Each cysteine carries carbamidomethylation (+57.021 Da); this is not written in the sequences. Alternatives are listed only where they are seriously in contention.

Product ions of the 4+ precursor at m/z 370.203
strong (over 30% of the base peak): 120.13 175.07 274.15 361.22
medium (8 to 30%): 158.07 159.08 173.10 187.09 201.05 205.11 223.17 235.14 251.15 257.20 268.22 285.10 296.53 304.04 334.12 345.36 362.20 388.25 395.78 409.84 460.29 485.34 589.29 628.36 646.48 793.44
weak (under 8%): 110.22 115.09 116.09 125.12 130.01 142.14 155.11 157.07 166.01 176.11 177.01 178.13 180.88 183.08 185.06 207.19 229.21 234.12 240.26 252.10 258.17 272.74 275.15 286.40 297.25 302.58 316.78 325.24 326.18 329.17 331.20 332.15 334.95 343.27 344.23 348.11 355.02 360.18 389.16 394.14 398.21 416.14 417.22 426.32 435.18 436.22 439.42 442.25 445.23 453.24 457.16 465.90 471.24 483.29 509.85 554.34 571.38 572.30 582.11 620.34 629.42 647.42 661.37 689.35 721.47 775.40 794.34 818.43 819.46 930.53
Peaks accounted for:
175.07,y1+ +R
274.15,y2+ +V
361.22,y3+ +S
460.29,y4+ +V
589.29,y5+ +E
646.48,y6+ +G
793.44,y7+ +F
930.53,y8+ +H
201.05,b2+ +LS
435.18,b4+ +PH
158.07,y1-NH3+
257.20,y2-NH3+
442.25,y4-H2O+
628.36,y6-H2O+
183.08,b2-H2O+
173.10,a2+
388.25,y7-H2O++ or y10-H2O+++
120.13,immonium F
362.20,y3+ iso1
629.42,y6-H2O+ iso1
647.42,y6+ iso1
794.34,y7+ iso1
Hits:
1. LSPHLHFGEVSVR: 0.99
PTMs: none
Molecular formula: C67H104N20O18
Calculated mass: 1476.7837 Da
Share of listed intensity explained: 45%
Bonds covered: 10 of 12

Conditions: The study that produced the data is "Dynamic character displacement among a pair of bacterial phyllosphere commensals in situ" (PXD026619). Species listed for the study: Rhizobium sp. Leaf68 and Sphingomonas sp. Leaf257. Enzymatic digestion was performed using trypsin. Peptides were fragmented with HCD and the spectra were recorded on Orbitrap Fusion. Fragment masses are of low resolution, good to about 0.5 m/z.